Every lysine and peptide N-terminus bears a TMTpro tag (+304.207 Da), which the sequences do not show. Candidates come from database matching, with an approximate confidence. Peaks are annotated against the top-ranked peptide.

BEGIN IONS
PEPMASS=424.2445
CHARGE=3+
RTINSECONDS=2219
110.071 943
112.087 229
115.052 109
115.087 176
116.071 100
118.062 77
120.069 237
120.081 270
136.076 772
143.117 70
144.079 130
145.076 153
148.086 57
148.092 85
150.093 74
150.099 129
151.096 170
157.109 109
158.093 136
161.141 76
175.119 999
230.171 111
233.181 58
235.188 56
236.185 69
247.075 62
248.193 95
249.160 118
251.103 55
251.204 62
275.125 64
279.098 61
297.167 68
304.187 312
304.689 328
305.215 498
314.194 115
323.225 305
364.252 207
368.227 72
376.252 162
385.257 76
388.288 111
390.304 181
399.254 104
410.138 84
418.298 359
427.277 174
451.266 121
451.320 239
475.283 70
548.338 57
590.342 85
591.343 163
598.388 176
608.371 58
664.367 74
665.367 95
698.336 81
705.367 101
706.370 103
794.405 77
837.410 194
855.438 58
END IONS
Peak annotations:
112.087	imm. R-17
136.076	imm. Y
157.109	y1-18
158.093	y1-17
175.119	y1
304.187	y4^2
305.215	whole tag
314.194	y2-17
390.304	a1
410.138	internal-MDY
418.298	b1
427.277	y3-17
590.342	y4-17
664.367	b3
705.367	y5-17
Possible sequences: {"IMDYIRR": 0.90}
PTMs: only the fixed ones
Chemical formula: C50[13C]7H96N14[15N]2O14S
Calculated mass: 1269.7188 Da
Precursor error: -5.6 ppm
Intensity explained: 39%
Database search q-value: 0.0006
Protein: 5'-3' exoribonuclease 2 (XRN2, Q9H0D6)
Location: 208-214
Precursor neutral mass: 1269.712 Da
Order not fixed by the main ion series: M2-D3, Y4-R6

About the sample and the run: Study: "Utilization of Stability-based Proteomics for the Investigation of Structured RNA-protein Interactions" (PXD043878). Sample origin: Homo sapiens. Recorded for this sample: strain: LNCaP; material: nuclear lysate. Cleavage enzyme: trypsin. The fragmentation method was HCD, and the measurements were made on Orbitrap Exploris 480.